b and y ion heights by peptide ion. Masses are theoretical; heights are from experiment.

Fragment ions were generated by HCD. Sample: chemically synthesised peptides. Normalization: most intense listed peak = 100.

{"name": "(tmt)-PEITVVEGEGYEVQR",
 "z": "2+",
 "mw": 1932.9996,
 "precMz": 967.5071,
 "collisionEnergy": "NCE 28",
 "mzs": [175.119, 402.246, 456.266, 569.350, 670.397, 751.373, 769.466, 868.534, 937.437, 997.577, 1066.480, 1165.548, 1183.641, 1365.664],
 "intensities": [50, 50, 100, 67, 50, 50, 50, 50, 67, 33, 17, 17, 17, 17],
 "ann": ["y_1", "y_3", "b_2", "b_3", "b_4", "y_6", "b_5", "b_6", "y_8", "b_7", "y_9", "y_10", "b_9", "y_12"]}

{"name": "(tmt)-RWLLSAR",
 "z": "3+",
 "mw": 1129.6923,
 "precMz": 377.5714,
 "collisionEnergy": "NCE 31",
 "mzs": [167.098, 175.119, 193.639, 223.640, 246.156, 286.679, 333.188, 343.221, 386.271, 399.763, 443.279, 446.272, 478.798, 559.356, 572.351, 685.435, 745.436, 798.519, 885.551],
 "intensities": [3, 58, 41, 5, 12, 11, 100, 13, 19, 17, 46, 88, 21, 24, 1, 2, 18, 2, 3],
 "ann": ["y_3(2+)", "y_1", "b_1(2+)", "y_4(2+)", "y_2", "b_2(2+)", "y_3", "b_3(2+)", "b_1", "b_4(2+)", "b_5(2+)", "y_4", "b_6(2+)", "y_5", "b_2", "b_3", "y_6", "b_4", "b_5"]}

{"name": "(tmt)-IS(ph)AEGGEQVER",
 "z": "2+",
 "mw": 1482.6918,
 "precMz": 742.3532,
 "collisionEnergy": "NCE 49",
 "mzs": [175.119, 304.162, 343.254, 403.230, 531.289, 581.290, 717.353, 774.374, 903.417, 974.454],
 "intensities": [100, 10, 30, 7, 13, 2, 3, 13, 2, 2],
 "ann": ["y_1", "y_2", "b_1", "y_3", "y_4", "b_3", "y_6", "y_7", "y_8", "y_9"]}

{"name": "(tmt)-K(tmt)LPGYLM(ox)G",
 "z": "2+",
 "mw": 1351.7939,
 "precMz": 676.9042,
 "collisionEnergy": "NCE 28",
 "mzs": [223.075, 336.159, 427.797, 499.222, 509.328, 565.871, 587.428, 639.388, 653.296, 700.512, 766.380, 854.586, 1017.650, 1130.734],
 "intensities": [23, 11, 8, 1, 53, 100, 18, 60, 23, 28, 4, 2, 9, 8],
 "ann": ["y_2", "y_3", "b_4(2+)", "y_4", "b_5(2+)", "b_6(2+)", "b_1", "b_7(2+)", "y_6", "b_2", "y_7", "b_4", "b_5", "b_6"]}

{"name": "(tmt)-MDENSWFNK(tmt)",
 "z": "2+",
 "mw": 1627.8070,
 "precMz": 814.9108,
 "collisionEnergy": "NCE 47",
 "mzs": [361.211, 376.276, 476.238, 490.319, 577.296, 605.280, 637.387, 719.323, 806.355, 823.466, 910.498, 992.435],
 "intensities": [34, 33, 100, 22, 19, 27, 10, 32, 17, 2, 1, 1],
 "ann": ["b_1", "y_1", "b_2", "y_2", "y_7(2+)", "b_3", "y_3", "b_4", "b_5", "y_4", "y_5", "b_6"]}

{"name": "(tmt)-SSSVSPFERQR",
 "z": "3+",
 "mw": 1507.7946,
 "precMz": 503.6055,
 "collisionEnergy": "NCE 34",
 "mzs": [175.119, 230.143, 303.178, 416.725, 460.241, 491.266, 553.291, 590.335, 596.807, 603.819, 667.849, 677.367],
 "intensities": [35, 41, 6, 24, 12, 47, 6, 47, 12, 18, 24, 100],
 "ann": ["y_1", "y_3(2+)", "y_2", "y_6(2+)", "y_7(2+)", "b_3", "y_9(2+)", "b_4", "y_10(2+)", "b_9(2+)", "b_10(2+)", "b_5"]}

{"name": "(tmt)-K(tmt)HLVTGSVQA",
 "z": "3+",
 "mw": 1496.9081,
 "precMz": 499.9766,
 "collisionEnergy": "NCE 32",
 "mzs": [218.114, 362.747, 419.289, 468.823, 519.347, 547.858, 587.428, 591.374, 640.908, 704.937],
 "intensities": [7, 5, 14, 22, 9, 23, 1, 100, 27, 4],
 "ann": ["y_2", "b_2(2+)", "b_3(2+)", "b_4(2+)", "b_5(2+)", "b_6(2+)", "b_1", "b_7(2+)", "b_8(2+)", "b_9(2+)"]}

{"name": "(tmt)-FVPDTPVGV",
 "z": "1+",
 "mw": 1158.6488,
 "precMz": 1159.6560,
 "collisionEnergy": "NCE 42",
 "mzs": [175.108, 274.176, 371.229, 377.239, 476.307, 688.387],
 "intensities": [1, 2, 4, 100, 22, 10],
 "ann": ["y_2", "y_3", "y_4", "b_1", "b_2", "b_4"]}

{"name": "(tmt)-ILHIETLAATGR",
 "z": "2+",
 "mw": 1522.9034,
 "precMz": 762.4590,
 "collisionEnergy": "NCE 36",
 "mzs": [175.119, 232.140, 333.188, 343.254, 404.225, 456.338, 468.789, 475.262, 525.331, 534.793, 560.850, 588.346, 591.336, 593.397, 596.369, 689.394, 706.481, 818.437, 835.524, 931.521, 936.572, 1049.656, 1068.580, 1120.693, 1181.664],
 "intensities": [22, 3, 4, 100, 6, 45, 22, 7, 4, 7, 15, 6, 3, 34, 4, 24, 7, 29, 5, 32, 5, 3, 44, 3, 33],
 "ann": ["y_1", "y_2", "y_3", "b_1", "y_4", "b_2", "b_6(2+)", "y_5", "b_7(2+)", "y_10(2+)", "b_8(2+)", "y_6", "y_11(2+)", "b_3", "b_9(2+)", "y_7", "b_4", "y_8", "b_5", "y_9", "b_6", "b_7", "y_10", "b_8", "y_11"]}

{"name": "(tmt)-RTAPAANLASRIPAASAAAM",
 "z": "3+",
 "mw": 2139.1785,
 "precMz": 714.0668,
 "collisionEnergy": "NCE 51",
 "mzs": [150.058, 193.639, 221.095, 244.163, 279.682, 328.208, 363.727, 386.271, 399.245, 456.267, 487.319, 512.809, 548.327, 558.356, 591.843, 655.409, 669.894, 726.446, 797.483, 810.481, 911.526, 1024.610, 1182.679],
 "intensities": [100, 5, 24, 6, 9, 22, 17, 26, 16, 78, 9, 36, 26, 11, 10, 8, 15, 21, 19, 8, 30, 5, 4],
 "ann": ["y_1", "b_1(2+)", "y_2", "b_2(2+)", "b_3(2+)", "b_4(2+)", "b_5(2+)", "b_1", "b_6(2+)", "b_7(2+)", "b_2", "b_8(2+)", "b_9(2+)", "b_3", "b_10(2+)", "b_4", "b_11(2+)", "b_5", "b_6", "b_14(2+)", "b_7", "b_8", "b_10"]}

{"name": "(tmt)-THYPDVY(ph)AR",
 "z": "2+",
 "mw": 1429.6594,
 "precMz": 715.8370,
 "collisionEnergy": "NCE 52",
 "mzs": [175.119, 246.156, 331.218, 422.214, 468.277, 489.186, 588.254, 631.340, 703.281, 800.334, 843.420, 963.397],
 "intensities": [100, 22, 95, 6, 80, 10, 47, 15, 5, 10, 5, 1],
 "ann": ["y_1", "y_2", "b_1", "b_5(2+)", "b_2", "y_3", "y_4", "b_3", "y_5", "y_6", "b_5", "y_7"]}

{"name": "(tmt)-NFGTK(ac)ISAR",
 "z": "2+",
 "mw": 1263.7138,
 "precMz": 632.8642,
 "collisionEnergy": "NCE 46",
 "mzs": [175.119, 246.156, 333.188, 344.213, 446.272, 491.282, 548.303, 616.378, 649.351, 717.425, 774.447, 819.456, 921.515, 1019.572],
 "intensities": [100, 19, 13, 73, 11, 25, 38, 10, 45, 3, 11, 19, 6, 3],
 "ann": ["y_1", "y_2", "y_3", "b_1", "y_4", "b_2", "b_3", "y_5", "b_4", "y_6", "y_7", "b_5", "y_8", "b_7"]}

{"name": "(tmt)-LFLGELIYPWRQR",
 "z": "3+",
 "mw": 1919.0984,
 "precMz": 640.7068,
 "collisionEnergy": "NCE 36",
 "mzs": [175.119, 303.178, 343.254, 371.709, 453.241, 490.323, 509.783, 566.325, 603.407, 659.357, 660.428, 715.899, 742.411, 789.471, 809.471, 873.501, 902.555, 905.474, 1015.639, 1018.558],
 "intensities": [26, 9, 12, 24, 18, 19, 4, 38, 19, 8, 22, 9, 36, 100, 8, 6, 52, 10, 22, 14],
 "ann": ["y_1", "y_2", "b_1", "y_5(2+)", "y_6(2+)", "b_2", "y_7(2+)", "y_8(2+)", "b_3", "y_10(2+)", "b_4", "y_11(2+)", "y_5", "b_5", "b_11(2+)", "b_12(2+)", "b_6", "y_6", "b_7", "y_7"]}

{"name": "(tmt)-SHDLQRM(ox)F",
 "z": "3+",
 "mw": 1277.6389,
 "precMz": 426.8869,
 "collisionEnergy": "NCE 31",
 "mzs": [166.086, 227.634, 285.148, 317.202, 341.690, 405.719, 454.261, 469.223, 483.770, 569.288, 597.281, 682.372, 710.365, 825.392],
 "intensities": [9, 65, 100, 19, 9, 7, 33, 10, 10, 65, 25, 7, 13, 10],
 "ann": ["y_1", "b_2(2+)", "b_3(2+)", "b_1", "b_4(2+)", "b_5(2+)", "b_2", "y_3", "b_6(2+)", "b_3", "y_4", "b_4", "y_5", "y_6"]}